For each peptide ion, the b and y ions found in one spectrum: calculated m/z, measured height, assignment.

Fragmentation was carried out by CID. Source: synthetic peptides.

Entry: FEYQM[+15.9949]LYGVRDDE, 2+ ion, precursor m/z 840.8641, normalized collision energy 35
[277.12, 9] = b2
[440.18, 13] = b3
[534.22, 32] = y4
[568.24, 3] = b4
[621.28, 5] = y10²⁺
[633.28, 4] = y5
[652.31, 5] = b10²⁺
[690.31, 29] = y6
[702.81, 100] = y11²⁺
[709.82, 7] = b11²⁺
[715.28, 9] = b5
[767.34, 61] = b12²⁺
[828.36, 4] = b6
[853.37, 17] = y7
[966.45, 11] = y8
[991.42, 23] = b7
[1048.44, 3] = b8
[1113.49, 9] = y9
[1147.51, 20] = b9
[1241.55, 23] = y10
[1303.61, 3] = b10
[1404.61, 16] = y11
[1533.65, 3] = y12

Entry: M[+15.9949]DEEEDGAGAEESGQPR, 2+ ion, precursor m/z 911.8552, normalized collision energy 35
[263.07, 3] = b2
[272.17, 2] = y2
[392.11, 3] = b3
[400.23, 4] = y3
[457.25, 1] = y4
[521.15, 2] = b4
[544.28, 16] = y5
[650.20, 8] = b5
[673.33, 8] = y6
[765.22, 10] = b6
[780.82, 2] = y15²⁺
[802.37, 23] = y7
[822.25, 4] = b7
[873.41, 13] = y8
[893.28, 100] = b8
[930.43, 29] = y9
[950.30, 5] = b9
[1001.46, 4] = y10
[1021.34, 11] = b10
[1058.49, 14] = y11
[1150.38, 13] = b11
[1173.51, 18] = y12
[1279.43, 4] = b12
[1302.56, 3] = y13
[1366.46, 5] = b13
[1423.48, 1] = b14
[1431.60, 13] = y14
[1551.54, 15] = b15
[1560.64, 1] = y15

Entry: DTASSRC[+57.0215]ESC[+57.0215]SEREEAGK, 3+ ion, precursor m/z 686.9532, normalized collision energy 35
[204.13, 1] = y2
[217.08, 3] = b2
[275.17, 17] = y3
[345.18, 6] = y6²⁺
[404.21, 5] = y4
[453.22, 1] = y8²⁺
[533.26, 4] = y5
[576.75, 23] = y10²⁺
[618.28, 3] = b6
[641.27, 1] = y11²⁺
[721.29, 3] = y12²⁺
[763.80, 4] = b13²⁺
[778.31, 3] = b7
[799.34, 4] = y13²⁺
[818.40, 1] = y7
[828.32, 18] = b14²⁺
[842.85, 9] = y14²⁺
[886.37, 26] = y15²⁺
[892.84, 100] = b15²⁺
[905.43, 9] = y8
[907.36, 13] = b8
[921.89, 35] = y16²⁺
[928.36, 32] = b16²⁺
[956.87, 73] = b17²⁺
[972.41, 1] = y17²⁺
[994.39, 1] = b9
[1065.46, 3] = y9
[1152.49, 1] = y10
[1154.42, 3] = b10
[1370.49, 4] = b12

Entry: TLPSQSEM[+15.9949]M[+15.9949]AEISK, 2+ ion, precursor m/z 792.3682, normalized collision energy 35
[685.30, 100] = y12²⁺
[1057.45, 3] = y9
[1237.51, 1] = b11
[1350.59, 2] = b12
[1369.60, 2] = y12

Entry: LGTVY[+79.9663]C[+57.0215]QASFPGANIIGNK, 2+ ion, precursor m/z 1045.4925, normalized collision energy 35
[318.18, 4] = y3
[431.26, 4] = y4
[544.35, 3] = y5
[614.26, 3] = b5
[658.39, 6] = y6
[658.85, 1] = y13²⁺
[729.43, 3] = y7
[774.29, 2] = b6
[786.45, 5] = y8
[860.38, 3] = y15²⁺
[883.50, 100] = y9
[902.35, 4] = b7
[909.92, 4] = y16²⁺
[960.44, 5] = y17²⁺
[973.38, 9] = b8
[988.95, 3] = y18²⁺
[1030.57, 26] = y10
[1060.42, 2] = b9
[1117.60, 27] = y11
[1188.64, 13] = y12
[1207.49, 17] = b10
[1316.70, 3] = y13
[1361.56, 2] = b12
[1432.60, 4] = b13
[1476.73, 10] = y14
[1546.64, 2] = b14
[1659.72, 4] = b15
[1719.76, 5] = y15
[1772.81, 6] = b16
[1943.87, 1] = b18

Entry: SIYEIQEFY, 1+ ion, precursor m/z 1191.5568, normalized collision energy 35
[458.19, 2] = y3
[493.23, 4] = b4
[586.25, 11] = y4
[606.31, 12] = b5
[699.33, 8] = y5
[734.37, 11] = b6
[828.38, 10] = y6
[863.41, 62] = b7
[991.44, 13] = y7
[1010.48, 100] = b8

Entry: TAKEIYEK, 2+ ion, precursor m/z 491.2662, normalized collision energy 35
[147.11, 7] = y1
[173.09, 8] = b2
[276.16, 8] = y2
[276.66, 20] = y4²⁺
[301.19, 3] = b3
[353.69, 2] = b6²⁺
[405.22, 100] = y6²⁺
[418.21, 6] = b7²⁺
[430.23, 15] = b4
[439.22, 22] = y3
[440.74, 43] = y7²⁺
[543.31, 13] = b5
[552.30, 30] = y4
[681.35, 76] = y5
[706.38, 30] = b6
[809.44, 71] = y6
[835.42, 23] = b7
[880.48, 4] = y7

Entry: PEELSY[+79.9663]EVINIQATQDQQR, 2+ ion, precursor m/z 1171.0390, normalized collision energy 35
[356.15, 2] = b3
[431.24, 8] = y3
[469.23, 6] = b4
[546.26, 8] = y4
[556.26, 2] = b5
[674.32, 13] = y5
[775.37, 31] = y6
[799.29, 5] = b6
[846.41, 50] = y7
[893.41, 1] = y14²⁺
[928.33, 15] = b7
[974.47, 77] = y8
[993.47, 3] = y16²⁺
[1027.40, 38] = b8
[1057.99, 2] = y17²⁺
[1087.55, 35] = y9
[1122.51, 24] = y18²⁺
[1140.49, 53] = b9
[1201.59, 100] = y10
[1254.53, 21] = b10
[1314.68, 47] = y11
[1367.61, 55] = b11
[1413.74, 13] = y12
[1495.67, 19] = b12
[1542.79, 10] = y13
[1566.71, 10] = b13
[1667.76, 3] = b14
[1785.82, 2] = y14
[1795.81, 4] = b15
[1872.85, 5] = y15
[1910.84, 6] = b16
[1985.93, 1] = y16